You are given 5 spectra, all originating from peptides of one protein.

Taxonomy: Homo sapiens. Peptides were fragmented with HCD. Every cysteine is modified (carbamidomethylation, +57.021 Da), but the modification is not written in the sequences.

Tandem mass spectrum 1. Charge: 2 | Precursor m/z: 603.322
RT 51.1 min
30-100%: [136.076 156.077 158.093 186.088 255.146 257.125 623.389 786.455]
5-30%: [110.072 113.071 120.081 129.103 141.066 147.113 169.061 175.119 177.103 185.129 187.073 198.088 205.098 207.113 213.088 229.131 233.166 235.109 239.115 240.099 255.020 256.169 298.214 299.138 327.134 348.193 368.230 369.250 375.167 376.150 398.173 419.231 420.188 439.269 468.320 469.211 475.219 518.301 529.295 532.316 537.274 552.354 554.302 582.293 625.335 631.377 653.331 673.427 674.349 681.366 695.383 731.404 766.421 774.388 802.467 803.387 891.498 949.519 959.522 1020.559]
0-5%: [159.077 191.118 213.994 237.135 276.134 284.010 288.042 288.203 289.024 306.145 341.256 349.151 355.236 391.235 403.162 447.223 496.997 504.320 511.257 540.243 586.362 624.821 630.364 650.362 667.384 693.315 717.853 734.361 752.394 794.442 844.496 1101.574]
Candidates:
1. NAAYYALAIVH (prob. 0.99)
Interpreted peaks: 110.072 is imm(H) | 136.076 is imm(Y) | 156.077 is y1 | 158.093 is a2 | 169.061 is b2-NH3 | 185.129 is int(AL) | 186.088 is b2 | 207.113 is int(AY-CO) | 229.131 is a3 | 235.109 is int(AY) | 237.135 is y2-H2O | 239.115 is b3-H2O | 240.099 is b3-NH3 | 255.146 is y2 | 256.169 is int(ALA) | 257.125 is b3 | 298.214 is int(LAI) | 299.138 is int(YY-CO) | 306.145 is int(AAY) | 327.134 is int(YY) | 348.193 is int(YAL) | 368.230 is y3 | 369.250 is int(ALAI) | 398.173 is int(AYY) | 403.162 is b4-NH3 | 419.231 is int(YALA) | 420.188 is b4 | 439.269 is y4 | 469.211 is int(AAYY) | 511.257 is int(YYAL) | 552.354 is y5 | 623.389 is y6 | 786.455 is y7 | 949.519 is y8 | 1020.559 is y9

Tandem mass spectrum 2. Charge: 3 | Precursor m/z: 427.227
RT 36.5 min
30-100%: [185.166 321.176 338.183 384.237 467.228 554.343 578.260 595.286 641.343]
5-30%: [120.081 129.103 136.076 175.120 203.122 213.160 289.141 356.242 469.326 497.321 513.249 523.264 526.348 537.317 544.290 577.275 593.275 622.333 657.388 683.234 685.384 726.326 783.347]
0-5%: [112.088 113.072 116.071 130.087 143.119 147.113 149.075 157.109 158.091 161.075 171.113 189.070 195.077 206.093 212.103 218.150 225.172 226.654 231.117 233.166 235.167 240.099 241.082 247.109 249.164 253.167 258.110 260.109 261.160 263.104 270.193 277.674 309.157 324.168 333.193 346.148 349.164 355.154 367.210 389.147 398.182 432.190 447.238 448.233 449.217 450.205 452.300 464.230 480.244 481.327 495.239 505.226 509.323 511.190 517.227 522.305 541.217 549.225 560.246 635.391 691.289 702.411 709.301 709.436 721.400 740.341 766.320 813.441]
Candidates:
1. RLNLGMQEYR (prob. 0.99)
Interpreted peaks: 112.088 is imm(R-NH3) | 136.076 is imm(Y) | 143.119 is int(LG-CO) | 157.109 is y1-H2O | 158.091 is y1-NH3 | 161.075 is int(GM-CO) | 171.113 is int(LG) | 175.120 is y1 | 189.070 is int(GM) | 240.099 is int(QE-H2O) | 249.164 is b4++ | 253.167 is b2-NH3 | 258.110 is int(QE) | 260.109 is int(MQ) | 270.193 is b2 | 277.674 is b5++ | 289.141 is y4-H2O++ | 338.183 is y2 | 355.154 is y5-NH3++ | 356.242 is a3 | 367.210 is b3-NH3 | 384.237 is b3 | 389.147 is int(MQE) | 449.217 is y3-H2O | 467.228 is y3 | 469.326 is a4 | 497.321 is b4 | 526.348 is a5 | 537.317 is b5-NH3 | 554.343 is b5 | 577.275 is y4-H2O | 578.260 is y4-NH3 | 595.286 is y4 | 657.388 is a6 | 685.384 is b6 | 709.301 is y5-NH3 | 726.326 is y5 | 766.320 is y6-NH3 | 783.347 is y6 | 813.441 is b7

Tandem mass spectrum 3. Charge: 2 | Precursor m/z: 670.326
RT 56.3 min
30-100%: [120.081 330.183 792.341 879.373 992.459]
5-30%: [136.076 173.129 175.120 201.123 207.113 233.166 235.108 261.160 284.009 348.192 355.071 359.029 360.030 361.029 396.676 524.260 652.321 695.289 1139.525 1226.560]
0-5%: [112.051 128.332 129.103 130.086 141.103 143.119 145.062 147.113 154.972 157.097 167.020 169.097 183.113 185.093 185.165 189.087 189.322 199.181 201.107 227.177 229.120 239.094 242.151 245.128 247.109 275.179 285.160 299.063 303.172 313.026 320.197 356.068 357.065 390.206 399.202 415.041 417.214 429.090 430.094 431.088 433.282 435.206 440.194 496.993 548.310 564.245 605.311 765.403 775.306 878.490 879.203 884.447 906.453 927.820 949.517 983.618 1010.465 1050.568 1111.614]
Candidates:
1. LSFLSPMEMER (prob. 0.99)
Interpreted peaks: 120.081 is imm(F) | 157.097 is int(SP-CO) | 173.129 is a2 | 175.120 is y1 | 183.113 is b2-H2O | 185.093 is int(SP) | 201.123 is b2 | 207.113 is int(SF-CO) | 233.166 is int(FL-CO) | 235.108 is int(SF) | 261.160 is int(FL) | 320.197 is a3 | 330.183 is b3-H2O | 348.192 is b3 | 396.676 is y6++ | 435.206 is y3 | 440.194 is y7++ | 548.310 is b5 | 564.245 is y4 | 695.289 is y5 | 775.306 is y6-NH3 | 792.341 is y6 | 879.373 is y7 | 992.459 is y8 | 1139.525 is y9 | 1226.560 is y10

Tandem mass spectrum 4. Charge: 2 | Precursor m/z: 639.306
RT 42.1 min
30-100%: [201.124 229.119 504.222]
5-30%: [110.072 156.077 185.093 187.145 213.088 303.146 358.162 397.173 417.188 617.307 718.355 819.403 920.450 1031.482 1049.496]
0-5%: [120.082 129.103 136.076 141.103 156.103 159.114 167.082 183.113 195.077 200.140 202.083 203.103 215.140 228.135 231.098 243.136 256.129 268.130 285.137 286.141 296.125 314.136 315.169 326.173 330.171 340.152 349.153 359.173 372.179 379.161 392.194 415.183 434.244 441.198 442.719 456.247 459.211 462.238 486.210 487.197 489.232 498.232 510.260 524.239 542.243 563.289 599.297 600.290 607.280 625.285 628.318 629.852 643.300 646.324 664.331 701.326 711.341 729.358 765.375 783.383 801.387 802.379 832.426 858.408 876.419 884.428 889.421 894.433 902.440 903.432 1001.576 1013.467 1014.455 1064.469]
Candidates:
1. DIETTTISNFH (prob. 0.99)
Interpreted peaks: 110.072 is imm(H) | 120.082 is imm(F) | 156.077 is y1 | 185.093 is int(TT-H2O) | 187.145 is int(TI-CO) | 201.124 is a2 | 202.083 is int(SN) | 203.103 is int(TT) | 213.088 is int(ET-H2O) | 215.140 is int(TI) | 229.119 is b2 | 231.098 is int(ET) | 243.136 is int(IE) | 285.137 is y2-H2O | 303.146 is y2 | 315.169 is int(ISN) | 330.171 is a3 | 340.152 is b3-H2O | 349.153 is int(SNF) | 358.162 is b3 | 417.188 is y3 | 441.198 is b4-H2O | 459.211 is b4 | 462.238 is int(ISNF) | 486.210 is y4-H2O | 487.197 is y4-NH3 | 504.222 is y4 | 542.243 is b5-H2O | 599.297 is y5-H2O | 617.307 is y5 | 643.300 is b6-H2O | 701.326 is y6-NH3 | 718.355 is y6 | 801.387 is y7-H2O | 802.379 is y7-NH3 | 819.403 is y7 | 902.440 is y8-H2O | 903.432 is y8-NH3 | 920.450 is y8 | 1031.482 is y9-H2O | 1049.496 is y9

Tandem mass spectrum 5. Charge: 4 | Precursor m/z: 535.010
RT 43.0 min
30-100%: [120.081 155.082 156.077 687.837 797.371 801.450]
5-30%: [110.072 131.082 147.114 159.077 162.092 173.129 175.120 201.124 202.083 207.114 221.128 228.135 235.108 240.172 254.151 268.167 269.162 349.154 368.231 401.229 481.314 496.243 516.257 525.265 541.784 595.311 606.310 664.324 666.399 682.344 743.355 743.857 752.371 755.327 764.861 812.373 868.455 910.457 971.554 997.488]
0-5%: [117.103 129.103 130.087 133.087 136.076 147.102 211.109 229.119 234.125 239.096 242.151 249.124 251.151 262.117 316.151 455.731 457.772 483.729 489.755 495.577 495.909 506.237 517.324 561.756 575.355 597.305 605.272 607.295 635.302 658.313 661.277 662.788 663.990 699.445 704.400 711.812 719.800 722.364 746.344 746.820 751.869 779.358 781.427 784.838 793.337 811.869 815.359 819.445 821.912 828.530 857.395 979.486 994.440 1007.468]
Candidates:
1. FSNFIHEEHQSN[Deamidated]GGALVLH (prob. 0.99)
Interpreted peaks: 110.072 is imm(H) | 120.081 is imm(F) | 156.077 is y1 | 207.114 is a2 | 235.108 is b2 | 242.151 is int(GAL) | 251.151 is y2-H2O | 269.162 is y2 | 349.154 is b3 | 368.231 is y3 | 481.314 is y4 | 489.755 is y10-H2O++ | 663.990 is y18+++ | 664.324 is y18+++ isotope | 666.399 is y7 | 764.861 is y14++ | 781.427 is y8 | 784.838 is b14-NH3++ | 793.337 is b14++ | 857.395 is b7-H2O | 868.455 is y9 | 979.486 is y10-NH3

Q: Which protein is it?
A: Lysine-specific demethylase 9 (RSBN1, Q5VWQ0).

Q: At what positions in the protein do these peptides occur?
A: RLNLGMQEYR (319-328), FSNFIHEEHQSNGGALVLH (356-374), LSFLSPMEMER (380-390), NAAYYALAIVH (406-416), DIETTTISNFH (447-457).

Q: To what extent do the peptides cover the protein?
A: Sequence coverage is 8% (62 of 802 residues).